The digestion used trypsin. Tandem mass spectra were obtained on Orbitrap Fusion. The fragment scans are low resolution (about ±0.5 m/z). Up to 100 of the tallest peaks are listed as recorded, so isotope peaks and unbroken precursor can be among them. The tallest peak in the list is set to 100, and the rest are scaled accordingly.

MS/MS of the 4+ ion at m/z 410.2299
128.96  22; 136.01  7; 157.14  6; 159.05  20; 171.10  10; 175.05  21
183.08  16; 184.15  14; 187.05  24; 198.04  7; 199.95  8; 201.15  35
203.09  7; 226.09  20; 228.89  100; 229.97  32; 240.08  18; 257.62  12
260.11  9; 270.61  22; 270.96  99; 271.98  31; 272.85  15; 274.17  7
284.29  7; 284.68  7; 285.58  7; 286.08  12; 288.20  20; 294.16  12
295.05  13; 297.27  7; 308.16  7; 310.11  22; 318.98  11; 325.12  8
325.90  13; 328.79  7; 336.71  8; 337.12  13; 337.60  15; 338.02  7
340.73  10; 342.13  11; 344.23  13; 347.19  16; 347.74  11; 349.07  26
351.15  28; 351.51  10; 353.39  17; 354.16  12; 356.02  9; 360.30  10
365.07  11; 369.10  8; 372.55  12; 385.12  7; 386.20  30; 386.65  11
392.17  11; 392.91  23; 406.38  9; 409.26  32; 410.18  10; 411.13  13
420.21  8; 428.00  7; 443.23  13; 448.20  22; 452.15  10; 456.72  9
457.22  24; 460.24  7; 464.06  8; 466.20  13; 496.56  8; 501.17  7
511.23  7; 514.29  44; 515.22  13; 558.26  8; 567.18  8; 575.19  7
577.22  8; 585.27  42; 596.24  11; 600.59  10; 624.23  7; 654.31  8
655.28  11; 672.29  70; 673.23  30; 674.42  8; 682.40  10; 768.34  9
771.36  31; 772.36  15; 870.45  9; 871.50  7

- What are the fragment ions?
  175.05 is y1; 360.30 is y3; 457.22 is y4; 514.29 is y5; 585.27 is y6; 672.29 is y7; 771.36 is y8; 386.20 is y8++; 870.45 is y9; 768.34 is b7; 157.14 is y1-H2O; 342.13 is y3-H2O; 654.31 is y7-H2O; 655.28 is y7-NH3; 240.08 is b2-H2O; 466.20 is b4-NH3; 515.22 is y5 13C; 673.23 is y7 13C; 772.36 is y8 13C

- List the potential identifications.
  EKPQVGEVVSAGPGKR, probability 0.99

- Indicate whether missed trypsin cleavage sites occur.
  1, namely after K15.

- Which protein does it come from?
  Co-chaperonin GroES (groES, Q10WQ5), residues 41 to 56.

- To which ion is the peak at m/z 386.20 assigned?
  The m/z 386.20 peak is y8++, meaning the last 8 residues (VSAGPGKR), charge 2+.

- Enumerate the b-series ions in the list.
  b7.